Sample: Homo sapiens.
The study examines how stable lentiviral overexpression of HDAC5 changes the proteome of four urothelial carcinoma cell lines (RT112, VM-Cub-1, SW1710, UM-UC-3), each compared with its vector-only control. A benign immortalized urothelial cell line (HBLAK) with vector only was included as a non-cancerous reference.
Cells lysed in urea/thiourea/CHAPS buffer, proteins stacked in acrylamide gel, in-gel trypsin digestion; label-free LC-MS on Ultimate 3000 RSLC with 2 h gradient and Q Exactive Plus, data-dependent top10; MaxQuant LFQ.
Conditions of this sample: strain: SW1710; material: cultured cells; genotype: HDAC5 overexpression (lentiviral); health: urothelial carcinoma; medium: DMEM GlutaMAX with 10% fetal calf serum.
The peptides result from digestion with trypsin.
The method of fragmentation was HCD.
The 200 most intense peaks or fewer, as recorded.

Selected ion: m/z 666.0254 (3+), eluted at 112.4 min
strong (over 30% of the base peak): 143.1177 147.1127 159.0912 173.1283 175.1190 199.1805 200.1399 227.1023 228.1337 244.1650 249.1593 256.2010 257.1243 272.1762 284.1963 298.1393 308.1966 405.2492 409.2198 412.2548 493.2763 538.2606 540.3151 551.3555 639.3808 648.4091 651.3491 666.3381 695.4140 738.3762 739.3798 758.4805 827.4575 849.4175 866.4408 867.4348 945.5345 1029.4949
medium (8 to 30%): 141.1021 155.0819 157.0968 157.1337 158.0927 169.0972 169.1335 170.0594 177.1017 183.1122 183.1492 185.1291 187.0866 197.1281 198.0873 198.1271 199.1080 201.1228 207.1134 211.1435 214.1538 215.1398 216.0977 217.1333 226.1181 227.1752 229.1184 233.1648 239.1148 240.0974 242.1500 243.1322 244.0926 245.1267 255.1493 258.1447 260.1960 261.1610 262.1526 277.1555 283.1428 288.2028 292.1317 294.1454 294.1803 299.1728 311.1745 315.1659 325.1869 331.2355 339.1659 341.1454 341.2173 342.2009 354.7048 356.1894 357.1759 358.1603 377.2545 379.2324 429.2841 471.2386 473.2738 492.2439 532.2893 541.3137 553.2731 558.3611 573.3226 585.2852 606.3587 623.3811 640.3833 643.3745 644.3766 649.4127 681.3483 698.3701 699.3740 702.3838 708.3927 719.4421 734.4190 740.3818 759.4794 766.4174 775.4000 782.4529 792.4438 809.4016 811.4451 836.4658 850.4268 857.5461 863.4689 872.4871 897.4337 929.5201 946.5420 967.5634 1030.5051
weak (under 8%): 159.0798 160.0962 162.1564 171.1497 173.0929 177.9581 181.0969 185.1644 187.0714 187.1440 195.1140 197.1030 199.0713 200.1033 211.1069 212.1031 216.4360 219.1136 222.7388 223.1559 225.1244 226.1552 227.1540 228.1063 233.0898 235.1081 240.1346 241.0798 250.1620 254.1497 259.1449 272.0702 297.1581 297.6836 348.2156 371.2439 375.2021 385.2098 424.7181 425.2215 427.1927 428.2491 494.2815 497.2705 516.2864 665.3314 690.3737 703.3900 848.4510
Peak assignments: 175.1190 is y(1), 262.1526 is y(2), 409.2198 is y(3), 538.2606 is y(4), 651.3491 is y(5), 738.3762 is y(6), 866.4408 is y(7), 1029.4949 is y(8), 284.1963 is b(2), 412.2548 is b(3), 540.3151 is b(4), 639.3808 is b(5), 967.5634 is b(8), 158.0927 is y(1)-NH3, 245.1267 is y(2)-NH3, 849.4175 is y(7)-NH3, 424.7181 is y(7)-H2O++, 708.3927 is b(6)-H2O, 836.4658 is b(7)-H2O, 143.1177 is a(1), 256.2010 is a(2), 297.1581 is int. QVS-H2O, 315.1659 is int. QVS, 428.2491 is int. VSQI, 492.2439 is int. SQIY, 425.2215 is y(7)-H2O++ isotope, 541.3137 is b(4) isotope, 640.3833 is b(5) isotope, 739.3798 is y(6) isotope, 740.3818 is y(6) 2nd isotope, 850.4268 is y(7)-NH3 isotope, 1030.5051 is y(8) isotope
Rank 1: [+57.0215]-LLQQVSQIYQSIEFSR, favoured
Measured neutral mass: 1995.054 Da